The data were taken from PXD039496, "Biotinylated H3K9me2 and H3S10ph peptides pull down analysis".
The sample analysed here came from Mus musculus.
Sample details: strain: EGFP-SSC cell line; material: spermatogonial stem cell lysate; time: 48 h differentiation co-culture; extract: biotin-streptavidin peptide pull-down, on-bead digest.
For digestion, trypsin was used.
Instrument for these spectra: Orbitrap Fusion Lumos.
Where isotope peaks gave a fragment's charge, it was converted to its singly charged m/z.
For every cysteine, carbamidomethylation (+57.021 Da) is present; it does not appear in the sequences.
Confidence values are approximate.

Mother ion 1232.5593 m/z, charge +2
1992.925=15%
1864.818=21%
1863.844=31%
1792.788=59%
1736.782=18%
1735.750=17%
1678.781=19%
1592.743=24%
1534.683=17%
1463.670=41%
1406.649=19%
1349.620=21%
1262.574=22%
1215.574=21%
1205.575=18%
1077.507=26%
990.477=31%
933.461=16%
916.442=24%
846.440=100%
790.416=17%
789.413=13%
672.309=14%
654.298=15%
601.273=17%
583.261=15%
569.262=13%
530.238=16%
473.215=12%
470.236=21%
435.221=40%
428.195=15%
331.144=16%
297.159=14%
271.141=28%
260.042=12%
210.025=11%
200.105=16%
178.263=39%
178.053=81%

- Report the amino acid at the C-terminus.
  That is lysine (K).

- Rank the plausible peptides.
  AAGAMAGAAGGSGAGGSGGASGSGPSGLGSGSK 0.99

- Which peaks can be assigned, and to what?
  * 200.105 = b3
* 271.141 = b4
* 331.144 = internal AGAM
* 435.221 = y5
* 473.215 = b6
* 530.238 = b7
* 583.261 = b8-H2O
* 601.273 = b8
* 654.298 = b9-H2O
* 672.309 = b9
* 789.413 = y9
* 846.440 = y10
* 916.442 = y11-NH3
* 933.461 = y11
* 990.477 = y12
* 1077.507 = y13
* 1205.575 = y15
* 1262.574 = y16
* 1349.620 = y17
* 1406.649 = y18
* 1463.670 = y19
* 1534.683 = y20
* 1678.781 = y22
* 1735.750 = y23
* 1792.788 = y24
* 1863.844 = y25